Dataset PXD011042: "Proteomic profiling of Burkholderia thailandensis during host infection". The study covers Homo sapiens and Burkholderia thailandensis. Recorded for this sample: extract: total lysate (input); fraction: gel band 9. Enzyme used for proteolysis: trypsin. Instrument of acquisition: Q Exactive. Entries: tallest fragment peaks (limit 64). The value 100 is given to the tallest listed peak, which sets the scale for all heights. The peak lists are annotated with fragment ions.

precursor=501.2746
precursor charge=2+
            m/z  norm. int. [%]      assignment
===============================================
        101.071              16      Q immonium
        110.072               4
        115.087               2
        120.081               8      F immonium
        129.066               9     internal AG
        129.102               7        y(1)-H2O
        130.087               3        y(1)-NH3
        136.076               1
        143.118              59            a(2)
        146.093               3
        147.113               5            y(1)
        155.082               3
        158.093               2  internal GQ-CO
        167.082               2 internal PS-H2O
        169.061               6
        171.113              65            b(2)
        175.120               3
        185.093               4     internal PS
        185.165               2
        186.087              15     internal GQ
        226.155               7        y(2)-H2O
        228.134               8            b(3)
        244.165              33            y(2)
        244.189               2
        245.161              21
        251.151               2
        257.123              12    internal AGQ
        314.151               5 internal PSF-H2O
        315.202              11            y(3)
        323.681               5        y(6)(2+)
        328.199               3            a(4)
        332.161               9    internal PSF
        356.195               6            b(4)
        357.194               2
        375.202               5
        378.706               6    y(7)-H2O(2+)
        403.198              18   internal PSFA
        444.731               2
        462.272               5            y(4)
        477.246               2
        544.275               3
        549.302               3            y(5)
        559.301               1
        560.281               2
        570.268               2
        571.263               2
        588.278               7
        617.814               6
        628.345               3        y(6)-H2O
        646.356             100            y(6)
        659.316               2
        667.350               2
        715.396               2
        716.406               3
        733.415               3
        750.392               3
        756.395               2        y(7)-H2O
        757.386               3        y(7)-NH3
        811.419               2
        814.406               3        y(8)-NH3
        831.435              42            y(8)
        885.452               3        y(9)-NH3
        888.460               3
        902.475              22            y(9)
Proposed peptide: VAGQPSFAPK
Confidence: 99%
Modified residues: none
Molecular formula: C46H72N12O13
Calculated monoisotopic mass: 1000.5342 Da
Intensity explained: 83%
Bonds covered: 9 of 9
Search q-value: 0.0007
Organism: Burkholderia thailandensis
Residues the ladder does not order: none